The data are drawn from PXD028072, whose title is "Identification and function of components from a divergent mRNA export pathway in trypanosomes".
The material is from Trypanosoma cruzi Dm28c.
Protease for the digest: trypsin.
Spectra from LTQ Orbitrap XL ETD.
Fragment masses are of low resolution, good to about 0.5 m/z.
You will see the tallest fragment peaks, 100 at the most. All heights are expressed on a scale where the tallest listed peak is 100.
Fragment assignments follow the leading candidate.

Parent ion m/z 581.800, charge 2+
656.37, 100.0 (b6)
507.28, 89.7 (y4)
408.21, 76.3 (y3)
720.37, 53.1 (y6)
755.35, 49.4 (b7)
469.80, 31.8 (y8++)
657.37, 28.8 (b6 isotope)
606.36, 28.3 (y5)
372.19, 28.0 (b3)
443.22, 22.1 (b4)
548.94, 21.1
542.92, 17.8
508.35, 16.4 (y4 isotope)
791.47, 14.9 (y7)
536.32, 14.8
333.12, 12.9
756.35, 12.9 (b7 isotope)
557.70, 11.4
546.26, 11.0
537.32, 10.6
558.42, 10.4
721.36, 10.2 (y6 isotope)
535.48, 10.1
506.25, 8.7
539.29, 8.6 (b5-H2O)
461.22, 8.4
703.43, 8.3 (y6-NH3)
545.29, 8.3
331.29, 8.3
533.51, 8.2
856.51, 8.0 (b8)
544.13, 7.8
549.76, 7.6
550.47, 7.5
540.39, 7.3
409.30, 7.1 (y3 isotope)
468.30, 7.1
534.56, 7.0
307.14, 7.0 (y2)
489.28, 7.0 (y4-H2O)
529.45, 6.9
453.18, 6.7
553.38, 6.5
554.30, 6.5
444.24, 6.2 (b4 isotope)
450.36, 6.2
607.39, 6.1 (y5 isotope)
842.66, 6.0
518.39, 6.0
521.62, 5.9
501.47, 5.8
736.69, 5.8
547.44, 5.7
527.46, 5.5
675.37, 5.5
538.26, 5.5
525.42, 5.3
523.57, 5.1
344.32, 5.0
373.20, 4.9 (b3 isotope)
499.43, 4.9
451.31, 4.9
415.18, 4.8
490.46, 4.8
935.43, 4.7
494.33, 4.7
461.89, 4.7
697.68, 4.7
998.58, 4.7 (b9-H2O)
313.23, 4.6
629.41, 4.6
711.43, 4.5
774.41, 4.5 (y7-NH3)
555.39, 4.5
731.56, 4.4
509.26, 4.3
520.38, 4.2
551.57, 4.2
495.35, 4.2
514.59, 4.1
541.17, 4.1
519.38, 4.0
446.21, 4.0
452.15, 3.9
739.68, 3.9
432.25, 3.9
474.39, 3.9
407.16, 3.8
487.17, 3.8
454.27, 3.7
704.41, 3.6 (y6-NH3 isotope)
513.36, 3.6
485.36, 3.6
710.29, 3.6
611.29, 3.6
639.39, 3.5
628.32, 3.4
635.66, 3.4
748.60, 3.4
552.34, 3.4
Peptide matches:
1) [Gln->pyro-Glu]-QLFANVVTC[Carbamidomethyl]K	0.99
Modified residues: cyclisation to pyroglutamate on the N-terminus and carbamidomethylation on C9 | Elemental formula: C52H83N13O15S | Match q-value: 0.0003 | From protein: Cleavage and polyadenylation specificity factor subunit 2 (TCDM_02044, V5DPB5) | Organism: Trypanosoma cruzi | Observed mass: 1161.585 Da